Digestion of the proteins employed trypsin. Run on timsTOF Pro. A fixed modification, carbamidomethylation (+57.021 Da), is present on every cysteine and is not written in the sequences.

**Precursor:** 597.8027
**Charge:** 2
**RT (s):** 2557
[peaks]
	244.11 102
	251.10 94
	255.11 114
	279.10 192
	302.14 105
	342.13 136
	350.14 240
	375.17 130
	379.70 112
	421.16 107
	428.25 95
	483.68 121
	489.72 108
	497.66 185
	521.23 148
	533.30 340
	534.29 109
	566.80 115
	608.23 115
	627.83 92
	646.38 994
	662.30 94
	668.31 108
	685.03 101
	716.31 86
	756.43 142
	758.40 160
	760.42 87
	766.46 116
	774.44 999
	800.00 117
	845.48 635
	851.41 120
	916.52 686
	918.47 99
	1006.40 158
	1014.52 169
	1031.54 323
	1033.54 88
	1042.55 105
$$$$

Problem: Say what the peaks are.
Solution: y5 533.30 | y6 646.38 | y7 774.44 | y8 845.48 | y9 916.52 | y10 1031.54 | b2 279.10 | b3 350.14 | b4 421.16 | b6 662.30 | y7-H2O 756.43 | y10-NH3 1014.52 | a2 251.10

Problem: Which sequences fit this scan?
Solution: YDAAQLGSLTR - high

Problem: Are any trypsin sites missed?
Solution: Missed cleavages: none.

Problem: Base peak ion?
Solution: m/z 774.44 is identified as y7, representing the last 7 residues (QLGSLTR), charge 1+.

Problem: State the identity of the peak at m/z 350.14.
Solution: The peak at m/z 350.14 is the ion b3, which here means the first 3 residues (YDA), charge 1+.

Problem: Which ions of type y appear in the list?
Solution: y5, y6, y7, y8, y9 and y10.